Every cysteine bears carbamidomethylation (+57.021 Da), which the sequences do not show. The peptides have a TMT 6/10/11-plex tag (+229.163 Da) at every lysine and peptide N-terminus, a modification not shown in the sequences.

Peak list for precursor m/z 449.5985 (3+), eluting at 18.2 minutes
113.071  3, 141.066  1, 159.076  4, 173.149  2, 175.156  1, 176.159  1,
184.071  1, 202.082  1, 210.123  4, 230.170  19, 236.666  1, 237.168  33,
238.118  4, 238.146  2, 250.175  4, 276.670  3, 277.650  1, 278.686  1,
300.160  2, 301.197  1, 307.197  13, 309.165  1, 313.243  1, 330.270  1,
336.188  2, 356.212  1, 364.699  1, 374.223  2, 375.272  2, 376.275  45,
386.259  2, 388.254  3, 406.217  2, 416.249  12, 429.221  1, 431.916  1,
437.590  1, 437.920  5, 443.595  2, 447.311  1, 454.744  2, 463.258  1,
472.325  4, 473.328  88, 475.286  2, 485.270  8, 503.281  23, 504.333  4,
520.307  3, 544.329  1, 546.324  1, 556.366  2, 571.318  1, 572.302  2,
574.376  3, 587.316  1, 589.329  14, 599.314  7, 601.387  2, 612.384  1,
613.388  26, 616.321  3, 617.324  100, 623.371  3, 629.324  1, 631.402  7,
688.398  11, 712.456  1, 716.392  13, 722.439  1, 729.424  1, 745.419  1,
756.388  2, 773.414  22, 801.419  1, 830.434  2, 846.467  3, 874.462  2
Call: WSNVGTPK
Probability correct: 0.99
Mods: only the fixed ones
Precursor mass error: -1.7 ppm
Explained intensity: 84%
Bond coverage: 7 of 7
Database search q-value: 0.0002
Species: Chaetomium thermophilum
Measured neutral mass: 1345.774 Da
Peak labels:
  141.066 internal GT-H2O
  159.076 internal GT
  184.071 internal SN-H2O
  202.082 internal SN
  230.170 tag ion
  237.168 y2²⁺
  278.686 y3-H2O²⁺
  307.197 y4-H2O²⁺
  376.275 y1
  388.254 a1
  416.249 b1
  443.595 precursor-H2O³⁺
  473.328 y2
  475.286 a2
  485.270 b2-H2O
  503.281 b2
  556.366 y3-H2O
  574.376 y3
  589.329 a3
  599.314 b3-H2O
  613.388 y4-H2O
  617.324 b3
  631.402 y4
  688.398 a4
  712.456 y5-H2O
  716.392 b4
  745.419 a5
  756.388 b5-NH3
  773.414 b5
  846.467 a6
  874.462 b6

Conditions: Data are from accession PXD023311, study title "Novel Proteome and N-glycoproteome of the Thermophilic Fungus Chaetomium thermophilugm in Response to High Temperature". Organism: Thermochaetoides thermophila. Sample conditions: strain: CGMCC 3.17990; material: mycelium; medium: CCM medium; time: 3 days growth; temperature: 30, 50 and 55 °C mixed in one TMT set; fraction: 3. For digestion, trypsin was used. Spectra were recorded on Q Exactive Plus using HCD fragmentation.